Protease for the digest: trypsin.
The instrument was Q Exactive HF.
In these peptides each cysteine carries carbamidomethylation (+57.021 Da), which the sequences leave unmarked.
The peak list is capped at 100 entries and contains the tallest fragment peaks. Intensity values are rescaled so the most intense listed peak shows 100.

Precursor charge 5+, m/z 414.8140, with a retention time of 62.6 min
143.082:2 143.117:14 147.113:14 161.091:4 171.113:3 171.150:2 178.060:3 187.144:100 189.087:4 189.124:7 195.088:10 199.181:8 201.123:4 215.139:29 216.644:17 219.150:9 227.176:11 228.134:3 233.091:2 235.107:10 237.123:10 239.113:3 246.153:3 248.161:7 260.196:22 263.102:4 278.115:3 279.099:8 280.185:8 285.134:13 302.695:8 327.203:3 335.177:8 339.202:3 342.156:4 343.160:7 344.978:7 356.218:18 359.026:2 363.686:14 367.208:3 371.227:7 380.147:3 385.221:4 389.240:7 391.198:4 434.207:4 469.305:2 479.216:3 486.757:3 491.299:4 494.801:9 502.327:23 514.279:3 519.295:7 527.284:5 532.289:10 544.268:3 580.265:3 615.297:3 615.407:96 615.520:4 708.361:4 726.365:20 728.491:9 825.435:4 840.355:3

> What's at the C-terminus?
K, lysine.

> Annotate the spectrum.
147.11 -> y1 +K | 248.16 -> y2 +T | 385.22 -> y3 +H | 532.29 -> y4 +F | 335.18 -> y5(2+) +H | 726.37 -> y6 +G | 363.69 -> y6(2+) | 825.44 -> y7 +V | 486.76 -> y8(2+) +F | 544.27 -> y9(2+) +D | 519.30 -> b4 | 367.21 -> y3-H2O | 514.28 -> y4-H2O | 708.36 -> y6-H2O | 339.20 -> b3-NH3 | 491.30 -> a4

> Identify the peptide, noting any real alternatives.
LKNYLSTYDFVGHFHTK [almost certain, 99%]

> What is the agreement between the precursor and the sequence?
m/z (calc) = 414.8147; error = -1.7 ppm.

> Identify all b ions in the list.
b4.